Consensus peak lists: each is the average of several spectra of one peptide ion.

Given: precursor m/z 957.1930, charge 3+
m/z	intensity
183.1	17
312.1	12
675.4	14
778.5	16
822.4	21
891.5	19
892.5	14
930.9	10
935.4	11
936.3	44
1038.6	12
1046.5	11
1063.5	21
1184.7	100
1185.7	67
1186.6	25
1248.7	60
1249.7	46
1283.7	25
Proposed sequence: HPNVVQFLGAVTETKPLM(ox)LITEFLR
Est. probability: 90%
Modifications: oxidation on M18
Calculated mass: 2868.5572 Da
Backbone bonds with an ion: 8 of 24
Annotation: b6 (675.4); y6 (778.5); b7 (822.4); y7 (891.5); y7 iso1 (892.5); y16-H2O++ or y16-NH3++ (930.9); b8 (935.4); y8 (1038.6); b10-NH3 or b19++ (1046.5); b10 (1063.5); y10 (1248.7); y10 iso1 (1249.7)

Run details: The sample was sourced from Zea mays. Fragmentation: HCD. Expect fragment mass errors of up to 0.5 m/z.